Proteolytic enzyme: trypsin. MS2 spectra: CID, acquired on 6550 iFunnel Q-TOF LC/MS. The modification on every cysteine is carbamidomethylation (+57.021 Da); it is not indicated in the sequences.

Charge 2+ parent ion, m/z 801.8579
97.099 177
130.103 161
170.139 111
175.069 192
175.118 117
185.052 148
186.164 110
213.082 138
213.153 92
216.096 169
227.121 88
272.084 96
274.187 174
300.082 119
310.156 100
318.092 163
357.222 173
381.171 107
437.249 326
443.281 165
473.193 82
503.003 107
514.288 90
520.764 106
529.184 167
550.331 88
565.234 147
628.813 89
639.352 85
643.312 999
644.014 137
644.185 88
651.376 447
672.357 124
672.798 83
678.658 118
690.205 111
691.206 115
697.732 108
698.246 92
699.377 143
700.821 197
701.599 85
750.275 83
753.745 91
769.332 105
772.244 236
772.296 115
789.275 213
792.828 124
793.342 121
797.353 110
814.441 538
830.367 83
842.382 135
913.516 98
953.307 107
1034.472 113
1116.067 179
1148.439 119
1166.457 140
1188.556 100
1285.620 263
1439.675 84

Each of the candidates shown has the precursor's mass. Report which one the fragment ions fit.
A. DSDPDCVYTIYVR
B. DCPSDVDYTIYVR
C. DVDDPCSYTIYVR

Choice A, DSDPDCVYTIYVR.

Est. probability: 99%
Peaks accounted for:
y1: 175.118
y2: 274.187
y3: 437.249
y4: 550.331
y5: 651.376
y6: 814.441
y7: 913.516
y9: 1188.556
y10: 1285.620
y10++: 643.312
y11++: 700.821
b3: 318.092
b6: 690.205
b7: 789.275
b10: 1166.457
b3-H2O: 300.082
b10-H2O: 1148.439
a2: 175.069
prec-NH3++: 793.342